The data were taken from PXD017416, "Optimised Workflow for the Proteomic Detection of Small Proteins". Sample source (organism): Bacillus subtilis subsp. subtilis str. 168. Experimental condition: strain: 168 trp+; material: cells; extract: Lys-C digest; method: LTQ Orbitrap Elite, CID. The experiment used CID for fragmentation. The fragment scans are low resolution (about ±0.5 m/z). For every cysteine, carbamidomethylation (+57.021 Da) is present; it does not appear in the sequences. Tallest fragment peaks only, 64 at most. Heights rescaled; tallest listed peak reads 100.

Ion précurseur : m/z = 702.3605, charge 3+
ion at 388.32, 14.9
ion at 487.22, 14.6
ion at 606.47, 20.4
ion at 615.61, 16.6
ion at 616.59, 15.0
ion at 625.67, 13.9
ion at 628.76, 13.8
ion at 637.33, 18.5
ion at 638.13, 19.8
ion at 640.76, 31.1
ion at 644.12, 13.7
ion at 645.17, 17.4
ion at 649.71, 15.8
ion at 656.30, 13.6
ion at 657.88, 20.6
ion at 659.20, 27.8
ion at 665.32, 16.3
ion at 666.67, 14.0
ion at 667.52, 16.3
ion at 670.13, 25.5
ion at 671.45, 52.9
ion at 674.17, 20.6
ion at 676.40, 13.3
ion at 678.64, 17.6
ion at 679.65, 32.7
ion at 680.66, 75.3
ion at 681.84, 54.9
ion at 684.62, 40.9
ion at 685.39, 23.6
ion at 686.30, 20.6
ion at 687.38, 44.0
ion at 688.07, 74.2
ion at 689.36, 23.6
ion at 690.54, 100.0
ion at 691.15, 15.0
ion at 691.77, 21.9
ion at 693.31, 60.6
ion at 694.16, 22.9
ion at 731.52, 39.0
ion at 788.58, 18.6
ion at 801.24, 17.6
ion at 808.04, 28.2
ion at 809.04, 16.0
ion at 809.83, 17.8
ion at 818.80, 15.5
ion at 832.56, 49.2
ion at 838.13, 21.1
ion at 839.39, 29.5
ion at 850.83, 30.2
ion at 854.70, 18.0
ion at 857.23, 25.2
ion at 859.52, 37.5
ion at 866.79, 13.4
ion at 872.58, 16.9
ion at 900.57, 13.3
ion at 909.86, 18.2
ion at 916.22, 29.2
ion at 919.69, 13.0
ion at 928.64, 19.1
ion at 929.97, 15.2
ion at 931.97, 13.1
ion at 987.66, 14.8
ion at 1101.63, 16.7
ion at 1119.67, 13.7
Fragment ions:
| m/z | ion |
|---|---|
| 388.32 | y3 +IQK |
| 487.22 | y4 +V |
| 731.52 | y6 +DE |
| 832.56 | y7 +T |
| 674.17 | y11²⁺ |
| 872.58 | b8 |
| 987.66 | b9 +D |
| 637.33 | b11²⁺ +DK(carb) |
| 688.07 | b12²⁺ +T |
| 809.83 | b14²⁺ +DE |
| 859.52 | b15²⁺ +V |
| 916.22 | b16²⁺ +I |
Ranking: {"FPVLNTSIDDK(carb)TDEVIQK": "90%"}
Molecular formula: C92H149N23O33
Bond coverage: 8 of 17
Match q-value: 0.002
Species: Bacillus subtilis